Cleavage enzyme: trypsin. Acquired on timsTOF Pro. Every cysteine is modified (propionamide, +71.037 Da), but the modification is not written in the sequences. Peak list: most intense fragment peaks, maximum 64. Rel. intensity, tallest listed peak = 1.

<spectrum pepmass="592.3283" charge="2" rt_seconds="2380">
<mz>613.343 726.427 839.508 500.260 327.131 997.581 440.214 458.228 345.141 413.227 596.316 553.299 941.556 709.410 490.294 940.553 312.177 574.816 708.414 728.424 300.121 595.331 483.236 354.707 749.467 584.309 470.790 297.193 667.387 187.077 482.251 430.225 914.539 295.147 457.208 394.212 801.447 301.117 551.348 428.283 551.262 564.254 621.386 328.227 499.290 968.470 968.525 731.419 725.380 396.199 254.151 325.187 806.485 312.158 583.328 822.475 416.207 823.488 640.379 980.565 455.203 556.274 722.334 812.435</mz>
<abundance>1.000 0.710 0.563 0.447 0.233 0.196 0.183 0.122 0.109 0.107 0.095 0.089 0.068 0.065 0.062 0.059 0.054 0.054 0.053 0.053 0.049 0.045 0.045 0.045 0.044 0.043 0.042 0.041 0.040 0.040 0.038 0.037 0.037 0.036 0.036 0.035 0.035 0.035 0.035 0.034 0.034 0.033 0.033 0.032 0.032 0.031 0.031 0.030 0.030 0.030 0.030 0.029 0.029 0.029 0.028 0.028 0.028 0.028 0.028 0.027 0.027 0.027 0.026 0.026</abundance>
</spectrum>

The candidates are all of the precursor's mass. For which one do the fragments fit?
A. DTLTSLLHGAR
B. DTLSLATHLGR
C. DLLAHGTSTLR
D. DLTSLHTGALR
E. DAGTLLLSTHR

E, that is, DAGTLLLSTHR.

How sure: very strong
Labelled peaks: y5 (613.34); y6 (726.43); y7 (839.51); y4 (500.26); b4-H2O (327.13); y9 (997.58); b5-H2O (440.21); b5 (458.23); b4 (345.14); y3 (413.23); y5-NH3 (596.32); b6-H2O (553.30); y8 isotope (941.56); y6-NH3 (709.41); y9-H2O++ (490.29); y8 (940.55); y2 (312.18); y6-H2O (708.41); y5-H2O (595.33); y4-NH3 (483.24); y6-H2O++ (354.71); y8++ (470.79); y4-H2O (482.25); y2-NH3 (295.15); y9++ (499.29); y3-NH3 (396.20); parent-H2O++ (583.33); y7-NH3 (822.48); y9-NH3 (980.57)